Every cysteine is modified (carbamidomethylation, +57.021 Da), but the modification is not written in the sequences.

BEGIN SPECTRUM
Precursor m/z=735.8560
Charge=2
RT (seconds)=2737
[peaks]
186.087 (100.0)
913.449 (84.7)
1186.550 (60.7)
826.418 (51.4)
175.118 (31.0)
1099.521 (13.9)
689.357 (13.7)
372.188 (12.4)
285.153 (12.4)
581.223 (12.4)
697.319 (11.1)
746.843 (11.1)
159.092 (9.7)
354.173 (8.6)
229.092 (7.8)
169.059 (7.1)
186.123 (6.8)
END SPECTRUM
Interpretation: ANVSWSHTEGNIR
Chance of being right: 0.99
Close rivals: nothing close
PTMs: none
Calculated mass: 1469.7011 Da
Share of listed intensity explained: 89%
Cleavages seen: 7 of 12
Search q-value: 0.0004
Order not shown by the fragments: A1-N2, T8-I12
Labelled peaks: 186.087 -> b2; 913.449 -> y8; 1186.550 -> y10; 826.418 -> y7; 175.118 -> y1; 1099.521 -> y9; 689.357 -> y6; 372.188 -> b4; 285.153 -> b3; 159.092 -> Imm-W; 354.173 -> b4-18; 169.059 -> b2-17

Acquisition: For digestion, trypsin was used. Run on Q Exactive.